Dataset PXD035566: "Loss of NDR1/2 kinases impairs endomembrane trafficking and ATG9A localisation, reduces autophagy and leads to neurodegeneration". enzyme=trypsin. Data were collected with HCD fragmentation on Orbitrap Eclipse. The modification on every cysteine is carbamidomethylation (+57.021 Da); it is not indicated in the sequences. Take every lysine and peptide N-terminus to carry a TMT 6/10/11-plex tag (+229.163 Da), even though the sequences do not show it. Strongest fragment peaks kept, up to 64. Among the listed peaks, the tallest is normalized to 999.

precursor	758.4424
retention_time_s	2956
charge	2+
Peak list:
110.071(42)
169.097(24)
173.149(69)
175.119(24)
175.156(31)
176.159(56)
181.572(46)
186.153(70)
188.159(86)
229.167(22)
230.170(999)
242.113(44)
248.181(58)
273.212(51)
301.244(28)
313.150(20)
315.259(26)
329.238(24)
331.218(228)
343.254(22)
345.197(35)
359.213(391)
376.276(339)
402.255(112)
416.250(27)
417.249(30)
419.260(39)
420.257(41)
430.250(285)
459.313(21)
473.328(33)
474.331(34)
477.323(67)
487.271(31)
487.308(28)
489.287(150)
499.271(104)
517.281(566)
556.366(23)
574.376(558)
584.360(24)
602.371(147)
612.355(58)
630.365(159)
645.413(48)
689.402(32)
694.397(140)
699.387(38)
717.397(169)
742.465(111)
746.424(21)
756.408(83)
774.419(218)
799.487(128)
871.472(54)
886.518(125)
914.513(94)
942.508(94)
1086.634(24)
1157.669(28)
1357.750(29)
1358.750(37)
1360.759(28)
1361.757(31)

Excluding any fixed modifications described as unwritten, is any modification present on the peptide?
Yes, modified as follows: deamidation on Q1.

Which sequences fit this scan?
#1 Q(deam)ASISGPAPTK | very strong

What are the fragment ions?
230.170 tag ion | 517.281 b3 | 574.376 y3 | 359.213 b1 | 376.276 y1 | 430.250 b2 | 331.218 a1 | 774.419 b6 | 717.397 b5 | 630.365 b4 | 489.287 a3 | 602.371 a4 | 799.487 y6 | 886.518 y7 | 402.255 a2 | 742.465 y5 | 499.271 b3-H2O | 914.513 a8 | 942.508 b8 | 756.408 b6-H2O | 477.323 y2 | 612.355 b4-H2O | 871.472 b7 | 645.413 y4 | 242.113 int SGP | 699.387 b5-H2O | 689.402 a5 | 1157.669 y10 | 1086.634 y9 | 169.097 int PA | 556.366 y3-H2O | 746.424 a6 | 459.313 y2-H2O | 313.150 int SGPA

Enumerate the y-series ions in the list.
y1, y2, y3, y4, y5, y6, y7, y9 and y10.

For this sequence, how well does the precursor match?
The m/z should be 758.4428 in theory, so the error is -0.5 ppm.

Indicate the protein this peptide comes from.
Synapsin-1 (Syn1, O88935), residues 566 to 576.